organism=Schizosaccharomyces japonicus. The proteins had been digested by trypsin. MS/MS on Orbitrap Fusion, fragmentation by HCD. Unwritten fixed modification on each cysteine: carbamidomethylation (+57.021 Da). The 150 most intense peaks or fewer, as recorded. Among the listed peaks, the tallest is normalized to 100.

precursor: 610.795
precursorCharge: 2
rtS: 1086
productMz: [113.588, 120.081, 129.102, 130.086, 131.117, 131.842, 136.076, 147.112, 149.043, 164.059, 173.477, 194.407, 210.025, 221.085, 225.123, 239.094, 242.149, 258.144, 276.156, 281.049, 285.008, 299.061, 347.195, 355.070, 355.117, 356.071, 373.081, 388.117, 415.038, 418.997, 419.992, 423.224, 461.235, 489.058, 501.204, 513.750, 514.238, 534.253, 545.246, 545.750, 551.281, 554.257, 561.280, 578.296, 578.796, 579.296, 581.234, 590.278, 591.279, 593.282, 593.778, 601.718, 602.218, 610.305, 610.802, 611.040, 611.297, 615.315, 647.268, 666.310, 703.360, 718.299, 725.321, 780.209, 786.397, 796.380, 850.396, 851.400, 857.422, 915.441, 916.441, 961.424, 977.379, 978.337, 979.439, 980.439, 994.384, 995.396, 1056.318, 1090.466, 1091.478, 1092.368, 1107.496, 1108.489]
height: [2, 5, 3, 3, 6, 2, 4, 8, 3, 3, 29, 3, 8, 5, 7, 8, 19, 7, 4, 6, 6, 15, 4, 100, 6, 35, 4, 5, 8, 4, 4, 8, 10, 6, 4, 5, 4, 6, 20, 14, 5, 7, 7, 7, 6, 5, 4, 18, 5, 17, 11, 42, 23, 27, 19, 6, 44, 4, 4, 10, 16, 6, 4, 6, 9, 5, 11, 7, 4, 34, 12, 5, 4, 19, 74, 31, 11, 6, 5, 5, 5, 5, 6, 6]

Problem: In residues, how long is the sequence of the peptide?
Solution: 10 residues.

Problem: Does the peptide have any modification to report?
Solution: Reportable modification: yes; oxidation on M4.

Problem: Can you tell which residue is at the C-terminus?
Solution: Lysine, i.e. K.

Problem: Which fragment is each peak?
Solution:
y1 +K 147.11
y2 +E 276.16
y3 +A 347.20
y4 +N 461.24
y5 +E 590.28
y6 +I 703.36
y7 +M(+15.99) 850.40
y8 +E 979.44
y9 +Q 1107.50
y9++ 554.26
b2 +IQ 242.15
y1-H2O 129.10
y1-NH3 130.09
y2-H2O 258.14
y7-CH4SO 786.40
y8-CH4SO 915.44
y8-H2O 961.42
y9-NH3 1090.47
y9-H2O++ 545.25
b2-NH3 225.12
b4-NH3 501.20
parent-CH4SO++ 578.80
y9-H2O++ isotope 545.75
parent-CH4SO++ isotope 579.30
y5 isotope 591.28
y7 isotope 851.40
y8-CH4SO isotope 916.44
y8 isotope 980.44
y9-NH3 isotope 1091.48

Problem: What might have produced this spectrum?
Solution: {"IQEM(+15.99)IENAEK": "high, 99%"}

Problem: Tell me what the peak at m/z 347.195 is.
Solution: Assignment for m/z 347.195: y3, i.e. the last 3 residues (AEK), charge 1+.

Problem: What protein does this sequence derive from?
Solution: non-chaperonin molecular chaperone ATPase (SJAG_01874, B6JZ50), residues 518 to 527; number of other genes with the same peptide: 1.

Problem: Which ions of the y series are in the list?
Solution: y1, y2, y3, y4, y5, y6, y7, y8 and y9.

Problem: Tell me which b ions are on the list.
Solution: b2.